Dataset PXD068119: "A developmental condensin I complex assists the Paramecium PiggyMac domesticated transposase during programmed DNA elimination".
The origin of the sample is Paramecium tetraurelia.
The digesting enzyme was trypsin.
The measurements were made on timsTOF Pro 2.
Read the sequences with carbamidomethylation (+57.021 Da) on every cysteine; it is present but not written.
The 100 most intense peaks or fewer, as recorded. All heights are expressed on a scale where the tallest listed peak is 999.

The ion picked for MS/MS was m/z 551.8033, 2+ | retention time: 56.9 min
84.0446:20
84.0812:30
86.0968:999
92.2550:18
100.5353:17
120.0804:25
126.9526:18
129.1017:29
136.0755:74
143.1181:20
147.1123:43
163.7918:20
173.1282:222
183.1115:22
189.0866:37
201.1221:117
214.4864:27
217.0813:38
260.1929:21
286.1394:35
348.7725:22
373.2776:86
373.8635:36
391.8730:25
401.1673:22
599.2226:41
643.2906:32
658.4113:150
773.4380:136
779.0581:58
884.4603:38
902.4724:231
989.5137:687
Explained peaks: y1 +K (147.1123); y2 +L (260.1929); y3 +I (373.2776); y6 +GLD (658.4113); y7 +D (773.4380); y8 +E (902.4724); y9 +S (989.5137); b2 +IS (201.1221); y1-H2O (129.1017); y8-H2O (884.4603); b2-H2O (183.1115); a2 (173.1282); internal SE-CO (189.0866); internal SE (217.0813); internal DGL (286.1394); internal DGLD (401.1673); imm E-H2O (84.0446); imm K-NH3 (84.0812); imm L/I (86.0968)
Peptide matches:
  ISEDGLDILK (99%)
Mods: none; Mass error: +0.3 ppm; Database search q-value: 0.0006; Protein match: Nucleoporin Nup54 alpha-helical domain-containing protein (GSPATT00035515001, A0C6G9); Residues: 221-230; Residues the ladder does not order: G5-D7